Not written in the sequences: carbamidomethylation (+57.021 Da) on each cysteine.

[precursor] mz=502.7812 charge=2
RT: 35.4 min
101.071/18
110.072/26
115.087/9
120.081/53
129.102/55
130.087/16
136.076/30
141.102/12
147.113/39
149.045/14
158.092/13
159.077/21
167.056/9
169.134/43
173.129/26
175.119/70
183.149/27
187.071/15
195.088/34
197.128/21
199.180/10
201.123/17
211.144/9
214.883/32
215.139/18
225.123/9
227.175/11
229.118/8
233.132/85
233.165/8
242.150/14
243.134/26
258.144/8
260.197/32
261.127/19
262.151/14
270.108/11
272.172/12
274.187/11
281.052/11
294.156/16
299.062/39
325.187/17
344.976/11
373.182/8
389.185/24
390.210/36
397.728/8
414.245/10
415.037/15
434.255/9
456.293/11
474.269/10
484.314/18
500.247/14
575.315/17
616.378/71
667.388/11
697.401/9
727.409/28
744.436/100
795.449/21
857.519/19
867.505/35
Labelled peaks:
- 744.436: y6
- 233.132: a2
- 616.378: y5
- 175.119: y1
- 390.210: y3
- 727.409: y6-NH3
- 389.185: b3
- 197.128: b2-CH4SO
- 857.519: y7
- 261.127: b2
- 101.071: imm. Q
- 325.187: b3-CH4SO
- 262.151: y2
- 158.092: y1-NH3
- 373.182: y3-NH3
Candidates:
- M[Oxidation]LQLIQSR - 99%
Modified residues: oxidation on M1; Calculated mass: 1003.5485 Da; Error: -0.6 ppm; Intensity explained: 37%; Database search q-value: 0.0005; Neutral mass: 1003.548 Da; Stretches of unproven order: none

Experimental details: Experimental condition: material: SDS-PAGE gel band of immunoprecipitate; treatment: immunoprecipitation with monoclonal antibody; extract: antibody pull-down, in-gel digest. Digestion was done with trypsin. Fragmentation was done with HCD.